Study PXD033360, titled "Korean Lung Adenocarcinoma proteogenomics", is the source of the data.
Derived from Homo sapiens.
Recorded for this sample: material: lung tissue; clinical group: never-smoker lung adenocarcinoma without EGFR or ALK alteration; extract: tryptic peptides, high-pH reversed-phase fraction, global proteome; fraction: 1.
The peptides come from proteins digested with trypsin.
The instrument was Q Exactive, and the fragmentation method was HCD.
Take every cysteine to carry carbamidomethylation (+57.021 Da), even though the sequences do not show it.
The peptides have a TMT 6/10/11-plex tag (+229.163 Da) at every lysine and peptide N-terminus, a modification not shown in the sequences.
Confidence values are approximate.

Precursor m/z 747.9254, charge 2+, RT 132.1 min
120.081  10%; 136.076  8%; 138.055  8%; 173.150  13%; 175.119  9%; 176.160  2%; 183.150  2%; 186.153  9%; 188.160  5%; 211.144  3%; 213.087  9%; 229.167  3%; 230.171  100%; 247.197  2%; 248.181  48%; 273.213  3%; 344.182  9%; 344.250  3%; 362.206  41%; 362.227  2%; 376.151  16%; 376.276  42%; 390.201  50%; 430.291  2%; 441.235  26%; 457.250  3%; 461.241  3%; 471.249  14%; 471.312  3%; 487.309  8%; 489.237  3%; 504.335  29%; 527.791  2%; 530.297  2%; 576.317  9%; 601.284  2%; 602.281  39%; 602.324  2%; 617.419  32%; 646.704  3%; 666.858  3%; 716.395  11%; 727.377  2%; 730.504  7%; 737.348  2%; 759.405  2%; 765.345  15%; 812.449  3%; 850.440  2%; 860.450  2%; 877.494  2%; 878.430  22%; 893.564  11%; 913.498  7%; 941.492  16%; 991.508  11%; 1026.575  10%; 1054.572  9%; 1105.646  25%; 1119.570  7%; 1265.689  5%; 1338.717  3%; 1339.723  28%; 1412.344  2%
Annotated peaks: [(230.171, "cleaved tag"), (390.201, "b1"), (376.276, "y1"), (362.206, "a1"), (602.281, "b3"), (617.419, "y3"), (504.335, "y2"), (1105.646, "y7"), (878.430, "b5"), (376.151, "internal PDY"), (765.345, "b4"), (893.564, "y5"), (991.508, "b6"), (213.087, "internal PD"), (136.076, "immonium Y"), (487.309, "y2-NH3"), (730.504, "y4"), (1119.570, "b7"), (489.237, "internal PDYI"), (737.348, "a4")]
Best match: CPDYIIQK
Estimated confidence: 0.99
Other candidates: none close
Modifications: only the fixed ones
Chemical formula: C62[13C]8H113N13[15N]2O18S
Calculated mass: 1493.8318 Da
Precursor mass error: +3.0 ppm
Protein match: Receptor-type tyrosine-protein phosphatase C (PTPRC, P08575)
Observed mass: 1493.836 Da